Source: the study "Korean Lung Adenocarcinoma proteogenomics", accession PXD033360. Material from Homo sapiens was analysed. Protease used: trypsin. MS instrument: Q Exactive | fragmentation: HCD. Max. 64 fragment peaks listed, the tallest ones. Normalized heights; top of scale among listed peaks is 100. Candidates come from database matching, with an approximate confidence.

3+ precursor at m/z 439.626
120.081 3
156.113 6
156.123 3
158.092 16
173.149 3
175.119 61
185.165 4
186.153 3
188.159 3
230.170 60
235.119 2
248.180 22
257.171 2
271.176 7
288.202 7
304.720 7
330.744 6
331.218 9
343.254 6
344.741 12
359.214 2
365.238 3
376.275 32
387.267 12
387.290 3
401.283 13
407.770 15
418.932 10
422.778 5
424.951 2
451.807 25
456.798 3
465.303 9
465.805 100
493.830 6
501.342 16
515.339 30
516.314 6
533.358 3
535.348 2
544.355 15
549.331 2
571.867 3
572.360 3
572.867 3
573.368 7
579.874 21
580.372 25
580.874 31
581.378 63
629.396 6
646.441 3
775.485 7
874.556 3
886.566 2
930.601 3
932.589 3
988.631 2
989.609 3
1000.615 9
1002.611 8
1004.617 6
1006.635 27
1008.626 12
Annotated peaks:
y1-NH3	158.092
y1	175.119
cleaved tag	230.170
y2-NH3	271.176
y2	288.202
b1	331.218
b2(2+)	344.741
y3	387.267
b3(2+)	401.283
b4-H2O(2+)	456.798
b4(2+)	465.805
y6(2+)	493.830
b5(2+)	515.339
y4	516.314
y5	629.396
b4	930.601
Best match: [+229.1629]-TK[+229.1629]IEVIR
Confidence: 99%
Runners-up: n/a
Monoisotopic mass: 1315.8593 Da
Share of listed intensity explained: 43%
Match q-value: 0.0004
Protein: Serine/threonine-protein kinase N2 (PKN2, Q16513)
Residues: 185-191
Precursor neutral mass: 1315.856 Da